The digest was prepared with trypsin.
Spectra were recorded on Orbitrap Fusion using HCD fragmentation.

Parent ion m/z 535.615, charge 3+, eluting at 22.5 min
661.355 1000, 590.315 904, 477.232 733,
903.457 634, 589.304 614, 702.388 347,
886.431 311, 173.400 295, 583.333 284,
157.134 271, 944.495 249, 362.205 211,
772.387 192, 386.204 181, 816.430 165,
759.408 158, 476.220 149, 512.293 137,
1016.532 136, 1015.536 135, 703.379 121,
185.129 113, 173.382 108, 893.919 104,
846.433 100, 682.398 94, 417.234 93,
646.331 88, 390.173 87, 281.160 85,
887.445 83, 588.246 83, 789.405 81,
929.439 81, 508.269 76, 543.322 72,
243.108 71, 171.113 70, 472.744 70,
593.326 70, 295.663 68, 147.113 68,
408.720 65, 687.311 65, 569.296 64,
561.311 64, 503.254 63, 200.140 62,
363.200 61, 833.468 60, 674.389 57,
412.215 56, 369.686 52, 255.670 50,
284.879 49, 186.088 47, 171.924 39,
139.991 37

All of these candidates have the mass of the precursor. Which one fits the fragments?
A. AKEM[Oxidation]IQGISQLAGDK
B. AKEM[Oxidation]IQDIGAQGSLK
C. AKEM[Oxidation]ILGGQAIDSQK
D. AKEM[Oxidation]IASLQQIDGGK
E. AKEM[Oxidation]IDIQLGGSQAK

The answer is C, AKEM[Oxidation]ILGGQAIDSQK. Compare the matched b and y ions: 5 for A, 5 for B, 21 for C, 5 for D and 5 for E.

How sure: very high, 99%
Fragment assignments: y1 = 147.11, internal AI-28 = 157.13, internal LG = 171.11, internal AI = 185.13, internal GQ = 186.09, b2 = 200.14, internal GGQ = 243.11, y5^2+ = 295.66, y3 = 362.21, y7-18^2+ = 386.20, internal EM[Oxidation]I = 390.17, b8^2+ = 408.72, b9^2+ = 472.74, b4 = 476.22, y4 = 477.23, internal EM[Oxidation]IL = 503.25, b10^2+ = 508.27, a5 = 561.31, b5 = 589.30, y5 = 590.32, y6 = 661.36, a6 = 674.39, b6 = 702.39, b7 = 759.41, y7-17 = 772.39, y7 = 789.41, b8 = 816.43, y8 = 846.43, y9-17 = 886.43, y9 = 903.46, b9 = 944.50, b10 = 1015.54, y10 = 1016.53